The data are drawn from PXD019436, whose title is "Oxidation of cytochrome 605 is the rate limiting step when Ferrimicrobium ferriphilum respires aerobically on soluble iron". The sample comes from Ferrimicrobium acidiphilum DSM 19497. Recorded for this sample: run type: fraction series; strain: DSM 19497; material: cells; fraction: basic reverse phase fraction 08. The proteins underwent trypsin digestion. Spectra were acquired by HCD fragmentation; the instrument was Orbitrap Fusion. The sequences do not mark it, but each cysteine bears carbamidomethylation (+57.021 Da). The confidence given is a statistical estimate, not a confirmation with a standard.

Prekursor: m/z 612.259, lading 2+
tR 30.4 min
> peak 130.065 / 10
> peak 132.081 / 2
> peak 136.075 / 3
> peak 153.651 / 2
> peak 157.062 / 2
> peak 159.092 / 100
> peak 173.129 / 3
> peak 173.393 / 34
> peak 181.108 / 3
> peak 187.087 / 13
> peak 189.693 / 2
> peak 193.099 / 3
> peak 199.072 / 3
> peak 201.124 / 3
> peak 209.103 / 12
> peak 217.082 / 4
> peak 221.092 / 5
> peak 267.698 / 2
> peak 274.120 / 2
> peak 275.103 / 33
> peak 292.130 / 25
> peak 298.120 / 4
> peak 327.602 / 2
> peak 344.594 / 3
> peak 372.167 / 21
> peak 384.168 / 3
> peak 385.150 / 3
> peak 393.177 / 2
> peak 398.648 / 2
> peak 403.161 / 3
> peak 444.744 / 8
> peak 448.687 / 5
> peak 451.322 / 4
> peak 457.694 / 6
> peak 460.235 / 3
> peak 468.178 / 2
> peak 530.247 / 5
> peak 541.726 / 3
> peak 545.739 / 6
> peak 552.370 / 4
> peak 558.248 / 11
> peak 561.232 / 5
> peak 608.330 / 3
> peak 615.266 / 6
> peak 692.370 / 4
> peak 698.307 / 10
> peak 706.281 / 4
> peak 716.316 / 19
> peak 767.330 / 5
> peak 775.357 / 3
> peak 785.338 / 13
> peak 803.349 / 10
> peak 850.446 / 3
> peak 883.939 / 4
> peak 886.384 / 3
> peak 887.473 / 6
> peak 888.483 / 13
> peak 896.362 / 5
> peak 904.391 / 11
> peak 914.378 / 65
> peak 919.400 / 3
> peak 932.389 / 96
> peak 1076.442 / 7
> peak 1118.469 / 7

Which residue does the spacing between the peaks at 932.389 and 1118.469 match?
The residue mass of tryptophan (W) is 186.079, which matches the gap of 186.080.

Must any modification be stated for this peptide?
None.

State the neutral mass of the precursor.
It is 1222.503 Da, since (m/z − 1.00728) × 2 gives that value.

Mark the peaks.
mz,ion
292.130,y2 +WS
209.103,b2 +AH
372.167,b3 +Y
558.248,b4 +W
615.266,b5 +G
716.316,b6 +T
803.349,b7 +S
932.389,b8 +E
1118.469,b9 +W
274.120,y2-H2O
403.161,y3-H2O
698.307,b6-H2O
785.338,b7-H2O
914.378,b8-H2O
457.694,b8-H2O²⁺
181.108,a2
775.357,a7
904.391,a8
199.072,internal SE-H2O
217.082,internal SE
136.075,Y immonium
159.092,W immonium

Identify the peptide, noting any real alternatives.
#1 AHYWGTSEWS - 99%